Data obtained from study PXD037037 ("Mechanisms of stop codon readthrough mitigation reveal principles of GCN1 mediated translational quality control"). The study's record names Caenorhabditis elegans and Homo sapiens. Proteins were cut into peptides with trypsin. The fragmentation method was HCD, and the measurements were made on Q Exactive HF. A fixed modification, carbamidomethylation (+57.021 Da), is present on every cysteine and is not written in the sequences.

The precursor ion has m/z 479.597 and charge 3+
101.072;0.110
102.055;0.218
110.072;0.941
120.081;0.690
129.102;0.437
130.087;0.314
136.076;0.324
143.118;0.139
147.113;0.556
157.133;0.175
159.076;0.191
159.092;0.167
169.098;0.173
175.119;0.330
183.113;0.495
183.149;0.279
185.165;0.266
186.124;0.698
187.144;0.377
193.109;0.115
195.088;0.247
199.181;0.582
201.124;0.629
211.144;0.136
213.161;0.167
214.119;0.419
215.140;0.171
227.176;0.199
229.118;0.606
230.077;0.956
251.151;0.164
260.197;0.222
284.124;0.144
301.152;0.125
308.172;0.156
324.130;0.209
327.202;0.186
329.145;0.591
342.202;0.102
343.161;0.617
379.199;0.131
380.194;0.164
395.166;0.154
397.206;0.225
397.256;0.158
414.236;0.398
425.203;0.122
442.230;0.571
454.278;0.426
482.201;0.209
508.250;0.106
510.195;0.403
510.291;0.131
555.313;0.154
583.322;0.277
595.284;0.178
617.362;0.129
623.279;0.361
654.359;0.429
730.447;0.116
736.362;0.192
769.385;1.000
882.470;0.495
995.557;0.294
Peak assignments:
ion	m/z
immonium E	102.055
immonium H	110.072
y1-H2O	129.102
y1-NH3	130.087
y1	147.113
a2	201.124
b2	229.118
y2	260.197
internal GHI	308.172
internal EGH	324.130
internal NVL	327.202
internal DNV	329.145
internal LID	342.202
b3	343.161
internal AEGH	395.166
y3	397.256
a4	414.236
b4-NH3	425.203
b4	442.230
y4	454.278
b5	555.313
y5	583.322
y6	654.359
y7	769.385
y8	882.470
y9	995.557
Assignment: LDNVLIDAEGHIK, firm
Modified residues: none; Source protein: Protein kinase C-like 3 (pkc-3, Q19266); Protein positions: 380-392; Species: Caenorhabditis elegans; Neutral mass: 1435.769 Da